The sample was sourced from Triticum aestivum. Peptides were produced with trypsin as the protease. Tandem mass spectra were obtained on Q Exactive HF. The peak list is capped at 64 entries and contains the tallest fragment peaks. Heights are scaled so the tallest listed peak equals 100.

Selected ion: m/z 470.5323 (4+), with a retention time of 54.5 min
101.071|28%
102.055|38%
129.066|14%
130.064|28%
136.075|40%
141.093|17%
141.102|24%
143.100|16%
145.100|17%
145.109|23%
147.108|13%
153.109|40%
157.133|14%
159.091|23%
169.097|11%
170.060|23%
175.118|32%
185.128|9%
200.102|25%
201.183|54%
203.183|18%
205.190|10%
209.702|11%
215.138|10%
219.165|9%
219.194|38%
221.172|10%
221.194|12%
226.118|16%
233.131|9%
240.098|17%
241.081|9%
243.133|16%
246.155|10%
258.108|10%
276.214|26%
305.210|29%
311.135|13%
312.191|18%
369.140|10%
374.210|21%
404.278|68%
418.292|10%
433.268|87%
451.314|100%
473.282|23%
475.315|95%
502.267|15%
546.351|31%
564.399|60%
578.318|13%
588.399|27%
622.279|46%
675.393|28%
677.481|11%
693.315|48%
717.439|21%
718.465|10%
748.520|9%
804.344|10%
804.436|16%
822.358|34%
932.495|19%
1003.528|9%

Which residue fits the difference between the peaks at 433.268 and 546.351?
The distance between the peaks is 113.083, which fits the residue mass of leucine or isoleucine (L/I), 113.084.

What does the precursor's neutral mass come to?
A neutral mass of 1878.100 Da follows from (m/z − 1.00728) × 4.

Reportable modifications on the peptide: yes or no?
Yes. On the peptide: an iTRAQ 8-plex tag on the N-terminus and an iTRAQ 8-plex tag on K11.

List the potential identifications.
(+304.21)-QLEEQAQAILK(+304.21), 0.99

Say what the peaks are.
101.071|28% [Q immonium]
102.055|38% [E immonium]
129.066|14% [none]
130.064|28% [none]
136.075|40% [none]
141.093|17% [none]
141.102|24% [none]
143.100|16% [none]
145.100|17% [none]
145.109|23% [none]
147.108|13% [none]
153.109|40% [none]
157.133|14% [none]
159.091|23% [none]
169.097|11% [none]
170.060|23% [none]
175.118|32% [none]
185.128|9% [none]
200.102|25% [none]
201.183|54% [none]
203.183|18% [none]
205.190|10% [none]
209.702|11% [none]
215.138|10% [none]
219.165|9% [none]
219.194|38% [none]
221.172|10% [none]
221.194|12% [none]
226.118|16% [none]
233.131|9% [none]
240.098|17% [none]
241.081|9% [none]
243.133|16% [none]
246.155|10% [none]
258.108|10% [none]
276.214|26% [none]
305.210|29% [intact tag]
311.135|13% [none]
312.191|18% [none]
369.140|10% [none]
374.210|21% [none]
404.278|68% [none]
418.292|10% [none]
433.268|87% [b1]
451.314|100% [y1]
473.282|23% [none]
475.315|95% [none]
502.267|15% [none]
546.351|31% [b2]
564.399|60% [y2]
578.318|13% [none]
588.399|27% [none]
622.279|46% [none]
675.393|28% [b3]
677.481|11% [y3]
693.315|48% [none]
717.439|21% [none]
718.465|10% [none]
748.520|9% [y4]
804.344|10% [none]
804.436|16% [b4]
822.358|34% [none]
932.495|19% [b5]
1003.528|9% [b6]
Likely also present: (+304.21)-VALEAC(+45.99)VQAR, 3+, precursor 470.59. Ions: 175.118 is y1, 246.155 is y2, 374.210 is y3, 473.282 is y4, 475.315 is b2, 588.399 is b3, 622.279 is y5, 693.315 is y6, 717.439 is b4, 822.358 is y7